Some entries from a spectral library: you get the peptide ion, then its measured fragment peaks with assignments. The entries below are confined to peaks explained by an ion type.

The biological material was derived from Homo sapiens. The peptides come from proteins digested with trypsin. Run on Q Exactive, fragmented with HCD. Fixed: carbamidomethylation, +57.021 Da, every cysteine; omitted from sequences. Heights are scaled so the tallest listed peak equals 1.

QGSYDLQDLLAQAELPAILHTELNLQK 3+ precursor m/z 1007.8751
1376.793 <1.00> y12
1315.622 <0.09> b12-NH3
1293.700 <0.10> y23²⁺
1236.203 <0.12> y22²⁺
1179.634 <0.26> y21²⁺
1171.634 <0.22> y21-NH3²⁺ 13C
1171.124 <0.11> y21-NH3²⁺
1133.551 <0.12> b10
1115.621 <0.40> y20²⁺
1095.604 <0.23> y9
1001.857 <0.38> precursor-H2O³⁺
1001.565 <0.20> y18²⁺
982.524 <0.25> y8
945.025 <0.43> y17²⁺
909.510 <0.24> y16²⁺
845.472 <0.34> y7
745.940 <0.11> y13²⁺ 13C
745.438 <0.10> y13²⁺
688.896 <0.52> y12²⁺
647.264 <0.24> b6-NH3
534.184 <0.54> b5-NH3
533.197 <0.11> b5-H2O
357.175 <0.09> internal DLQ
341.219 <0.09> internal LNL
200.103 <0.10> internal AQ
186.088 <0.10> b2
136.076 <0.11> imm. Y
110.072 <0.10> imm. H
Reliability: 0.99

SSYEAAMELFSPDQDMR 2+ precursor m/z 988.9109
1510.653 <0.10> y13
1439.618 <0.23> y12
1368.578 <0.33> y11
1237.539 <0.44> y10
1219.522 <0.05> y10-H2O
1129.464 <0.05> b10
1111.461 <0.07> b10-H2O
1108.498 <0.51> y9
995.415 <0.87> y8
982.412 <0.09> b9
964.393 <0.06> b9-H2O
869.320 <0.18> b8
848.347 <1.00> y7
761.316 <0.74> y6
740.283 <0.09> b7
722.268 <0.07> b7-H2O
664.272 <0.06> y5
609.244 <0.24> b6
591.235 <0.18> b6-H2O
549.241 <0.13> y4
538.205 <0.13> b5
520.195 <0.11> b5-H2O
467.176 <0.10> b4
449.166 <0.06> b4-H2O
421.181 <0.05> y3
364.146 <0.13> internal YEA
338.131 <0.05> b3
320.121 <0.09> b3-H2O
306.157 <0.21> y2
293.110 <0.10> internal YE
175.117 <0.08> y1
147.075 <0.08> a2
136.075 <0.16> imm. Y
120.080 <0.15> imm. F
Reliability: 0.99

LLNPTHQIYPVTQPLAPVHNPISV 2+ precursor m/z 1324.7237
1786.963 <0.47> b16
1731.936 <0.41> y16
1715.908 <0.15> b15
1568.866 <0.66> y15
1505.796 <0.33> b13
1316.213 <0.38> precursor-NH3²⁺
1315.695 <0.12> precursor-H2O²⁺
1276.670 <0.15> b11
1266.156 <0.14> b23²⁺
1257.656 <0.07> b23-NH3²⁺
1222.687 <0.27> b22²⁺
1211.623 <0.11> y22²⁺
1154.621 <0.37> y21²⁺
1145.628 <0.13> y21-H2O²⁺
1143.642 <0.62> y11
1117.594 <0.60> b20²⁺
1080.573 <1.00> b9
1060.566 <0.07> b19²⁺
933.498 <0.18> y9
917.513 <0.71> b8
862.471 <0.66> y8
804.427 <0.39> b7
676.374 <0.25> b6
666.351 <0.29> y6
658.368 <0.09> b6-H2O
529.290 <0.14> y5
448.223 <0.13> internal PVHN
Reliability: 0.99